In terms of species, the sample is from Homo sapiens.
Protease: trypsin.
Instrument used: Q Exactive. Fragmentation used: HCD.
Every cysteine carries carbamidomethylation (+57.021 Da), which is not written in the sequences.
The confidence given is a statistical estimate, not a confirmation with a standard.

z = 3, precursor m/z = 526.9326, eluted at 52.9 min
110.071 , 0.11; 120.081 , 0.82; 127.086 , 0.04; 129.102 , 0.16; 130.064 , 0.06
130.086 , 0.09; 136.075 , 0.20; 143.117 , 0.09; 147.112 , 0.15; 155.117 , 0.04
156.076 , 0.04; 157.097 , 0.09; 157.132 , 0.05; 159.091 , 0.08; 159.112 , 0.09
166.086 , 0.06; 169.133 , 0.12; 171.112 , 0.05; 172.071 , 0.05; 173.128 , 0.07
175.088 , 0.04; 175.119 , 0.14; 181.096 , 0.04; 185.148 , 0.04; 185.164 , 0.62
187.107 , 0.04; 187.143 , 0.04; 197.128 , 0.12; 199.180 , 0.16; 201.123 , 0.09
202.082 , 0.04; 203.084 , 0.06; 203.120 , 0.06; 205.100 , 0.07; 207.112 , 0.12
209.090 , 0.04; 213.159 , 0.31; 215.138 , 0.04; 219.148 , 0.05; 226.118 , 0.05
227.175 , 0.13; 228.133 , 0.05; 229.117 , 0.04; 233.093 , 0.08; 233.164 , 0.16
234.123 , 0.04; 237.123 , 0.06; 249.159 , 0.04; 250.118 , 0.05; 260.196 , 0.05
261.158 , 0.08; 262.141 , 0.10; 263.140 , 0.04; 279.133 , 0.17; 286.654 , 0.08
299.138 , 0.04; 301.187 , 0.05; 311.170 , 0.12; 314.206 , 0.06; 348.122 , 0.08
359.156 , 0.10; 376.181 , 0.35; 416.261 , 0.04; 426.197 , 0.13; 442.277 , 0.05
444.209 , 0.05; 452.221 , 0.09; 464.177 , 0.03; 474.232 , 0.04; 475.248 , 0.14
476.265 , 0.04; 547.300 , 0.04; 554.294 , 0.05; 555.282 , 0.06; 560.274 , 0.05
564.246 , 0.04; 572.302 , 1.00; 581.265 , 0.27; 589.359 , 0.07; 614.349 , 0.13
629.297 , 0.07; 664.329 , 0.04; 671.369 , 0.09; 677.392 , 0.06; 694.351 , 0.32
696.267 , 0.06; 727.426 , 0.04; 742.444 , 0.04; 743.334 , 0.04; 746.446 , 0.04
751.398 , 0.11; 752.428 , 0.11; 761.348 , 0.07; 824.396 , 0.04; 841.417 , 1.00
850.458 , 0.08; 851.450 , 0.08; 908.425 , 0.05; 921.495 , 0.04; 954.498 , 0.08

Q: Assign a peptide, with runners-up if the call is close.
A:
- IVTMDSNFVPVNDK (99%)

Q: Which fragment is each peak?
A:
y1 147.112
y2 262.141
y3 376.181
y4 475.248
y5 572.302
y5(2+) 286.654
y6 671.369
b2 213.159
b3 314.206
b5 560.274
b7 761.348
y1-18 129.102
y1-17 130.086
y3-17 359.156
y5-18 554.294
b6-18 629.297
b7-18 743.334
a2 185.164
int. PVN 311.170
int. TMD 348.122
int. PVND 426.197
int. DSNF 464.177
F immonium 120.081
Probably co-isolated: VIFLENYR, 2+, precursor 527.29. Ions: y1 175.119, y3 452.221, y4 581.265, y5 694.351, y6 841.417, y7 954.498